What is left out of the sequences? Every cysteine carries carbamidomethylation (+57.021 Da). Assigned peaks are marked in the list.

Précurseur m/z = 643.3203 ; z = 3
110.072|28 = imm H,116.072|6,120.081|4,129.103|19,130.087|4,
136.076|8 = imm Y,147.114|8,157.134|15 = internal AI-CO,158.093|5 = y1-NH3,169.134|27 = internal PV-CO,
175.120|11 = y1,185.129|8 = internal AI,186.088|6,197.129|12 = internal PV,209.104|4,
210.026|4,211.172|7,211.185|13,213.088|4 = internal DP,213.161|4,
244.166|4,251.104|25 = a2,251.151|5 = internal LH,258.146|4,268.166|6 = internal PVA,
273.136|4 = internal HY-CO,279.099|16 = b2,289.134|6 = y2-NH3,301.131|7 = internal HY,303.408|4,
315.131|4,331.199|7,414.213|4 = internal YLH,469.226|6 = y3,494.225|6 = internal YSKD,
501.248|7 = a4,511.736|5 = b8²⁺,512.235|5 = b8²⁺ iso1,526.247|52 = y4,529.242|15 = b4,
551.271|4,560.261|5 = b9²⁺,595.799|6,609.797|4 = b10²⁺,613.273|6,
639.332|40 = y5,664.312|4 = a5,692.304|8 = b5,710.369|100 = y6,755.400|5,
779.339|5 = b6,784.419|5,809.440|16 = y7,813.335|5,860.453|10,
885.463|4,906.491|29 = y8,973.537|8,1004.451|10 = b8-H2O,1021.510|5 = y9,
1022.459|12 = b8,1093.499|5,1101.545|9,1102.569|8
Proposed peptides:
* DYLHYSKDPVAIGYMR | 99%
Mods: none
Precursor mass error: +4.8 ppm
Explained intensity: 75%
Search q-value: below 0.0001
Neutral mass: 1926.939 Da

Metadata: The sample is from Drosophila melanogaster. Protease for the digest: trypsin. Fragmentation by HCD.